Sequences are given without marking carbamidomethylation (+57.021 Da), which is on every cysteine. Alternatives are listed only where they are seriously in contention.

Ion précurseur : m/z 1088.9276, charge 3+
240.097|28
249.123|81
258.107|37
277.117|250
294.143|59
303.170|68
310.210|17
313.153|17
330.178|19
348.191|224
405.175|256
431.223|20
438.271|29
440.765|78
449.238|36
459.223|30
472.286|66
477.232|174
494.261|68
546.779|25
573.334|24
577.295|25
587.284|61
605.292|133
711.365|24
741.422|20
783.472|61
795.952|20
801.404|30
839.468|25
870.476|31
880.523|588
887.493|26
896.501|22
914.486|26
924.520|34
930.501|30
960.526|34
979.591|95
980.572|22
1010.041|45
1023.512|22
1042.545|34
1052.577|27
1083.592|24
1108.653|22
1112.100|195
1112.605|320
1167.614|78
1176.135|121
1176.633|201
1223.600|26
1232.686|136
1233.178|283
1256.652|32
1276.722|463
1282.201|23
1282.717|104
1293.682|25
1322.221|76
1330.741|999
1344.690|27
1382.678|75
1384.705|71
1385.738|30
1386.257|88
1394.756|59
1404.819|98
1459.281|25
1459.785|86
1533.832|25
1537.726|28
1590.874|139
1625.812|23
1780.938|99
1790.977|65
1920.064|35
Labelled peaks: 240.10: int. EQ-H2O, 249.12: int. FE-CO, 258.11: int. EQ, 277.12: int. FE, 310.21: int. PVL, 330.18: b3-H2O+, 348.19: b3+, 405.18: int. FEQ, 438.27: int. QPVL, 440.77: y8++, 449.24: a4+, 459.22: b4-H2O+, 472.29: y4+, 477.23: b4+, 494.26: int. PAEVP, 573.33: y5+, 577.30: a5+, 587.28: b5-H2O+, 605.29: b5+, 783.47: y7+, 795.95: y15++, 801.40: b7+, 880.52: y8+, 887.49: y17-NH3++, 896.50: b8-H2O+, 914.49: b8+, 960.53: y18++, 979.59: y9+, 1010.04: y19++, 1042.55: b9+, 1083.59: y20++, 1108.65: y10+, 1112.10: y21++, 1112.61: y21++ M+1, 1167.61: y22-NH3++, 1176.14: y22++, 1176.63: y22++ M+1, 1232.69: y23++, 1233.18: y23++ M+1, 1276.72: y12+, 1282.20: y24++, 1322.22: y25-NH3++, 1330.74: y25++, 1385.74: y26-H2O++, 1386.26: y26-NH3++, 1394.76: y26++, 1404.82: y13+, 1459.28: y27++, 1459.79: y27++ M+1, 1590.87: y15+, 1790.98: y17+, 1920.06: y18+
Interpretation: SLFEQPVLQGFVESLGEKPAEVPPITPVTR
Posterior probability: 0.99
Modified residues: none
Mass error: +5.1 ppm
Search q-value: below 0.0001
Species: Pseudomonas aeruginosa
Observed mass: 3263.761 Da
Stretches of unproven order: S1-F3, S14-L15, G16-E17, P19-A20, P24-I25, P27-R30

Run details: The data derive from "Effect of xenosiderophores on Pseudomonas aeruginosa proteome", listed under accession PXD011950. Derived from Pseudomonas aeruginosa PAO1. Conditions of this sample: strain: PAO1; material: cell lysate; medium: iron-starvation medium. Enzymatic digestion was performed using trypsin. MS instrument: Q Exactive.